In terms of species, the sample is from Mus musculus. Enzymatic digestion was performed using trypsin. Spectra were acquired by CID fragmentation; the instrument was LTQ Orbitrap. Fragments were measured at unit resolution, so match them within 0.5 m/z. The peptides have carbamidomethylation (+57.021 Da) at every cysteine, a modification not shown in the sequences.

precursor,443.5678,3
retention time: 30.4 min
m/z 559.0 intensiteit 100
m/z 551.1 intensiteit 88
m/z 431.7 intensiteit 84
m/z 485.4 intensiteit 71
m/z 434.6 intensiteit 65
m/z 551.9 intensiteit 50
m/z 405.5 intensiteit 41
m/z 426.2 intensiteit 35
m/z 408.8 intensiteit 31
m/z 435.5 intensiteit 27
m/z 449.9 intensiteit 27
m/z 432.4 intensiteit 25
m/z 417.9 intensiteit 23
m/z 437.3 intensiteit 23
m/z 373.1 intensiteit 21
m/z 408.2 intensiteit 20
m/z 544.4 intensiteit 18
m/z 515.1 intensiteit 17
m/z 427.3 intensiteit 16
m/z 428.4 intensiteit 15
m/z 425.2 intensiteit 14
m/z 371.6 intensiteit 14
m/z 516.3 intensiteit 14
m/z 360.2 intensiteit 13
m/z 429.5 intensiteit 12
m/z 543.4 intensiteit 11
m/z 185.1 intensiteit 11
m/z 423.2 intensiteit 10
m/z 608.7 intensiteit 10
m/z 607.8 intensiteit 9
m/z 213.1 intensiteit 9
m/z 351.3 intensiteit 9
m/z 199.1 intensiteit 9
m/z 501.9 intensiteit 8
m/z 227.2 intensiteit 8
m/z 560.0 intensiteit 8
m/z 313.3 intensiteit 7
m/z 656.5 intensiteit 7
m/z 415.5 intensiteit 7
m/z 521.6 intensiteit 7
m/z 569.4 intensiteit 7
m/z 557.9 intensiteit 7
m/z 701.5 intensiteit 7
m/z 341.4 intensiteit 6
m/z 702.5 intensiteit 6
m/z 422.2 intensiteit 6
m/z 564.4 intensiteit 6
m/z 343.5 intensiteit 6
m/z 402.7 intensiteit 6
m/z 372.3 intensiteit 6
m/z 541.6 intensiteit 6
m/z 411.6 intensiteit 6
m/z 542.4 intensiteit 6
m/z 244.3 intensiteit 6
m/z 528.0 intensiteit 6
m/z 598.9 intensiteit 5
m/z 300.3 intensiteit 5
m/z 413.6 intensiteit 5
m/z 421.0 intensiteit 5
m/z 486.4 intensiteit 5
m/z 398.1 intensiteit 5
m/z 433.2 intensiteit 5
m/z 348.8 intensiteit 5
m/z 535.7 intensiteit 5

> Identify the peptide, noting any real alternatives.
DPFAPSSSAKPPK
P(correct): 98%
Alternatives: none

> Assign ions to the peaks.
y11++	559.0
y10++	485.4
y12+++	405.5
y9++	449.9
y11+++	373.1
b3	360.2
b11++	543.4
a2	185.1
y12++	607.8
b2	213.1
y2	244.3

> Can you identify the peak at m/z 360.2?
The ion observed at m/z 360.2 is b3. It represents the first 3 residues (DPF), charge 1+.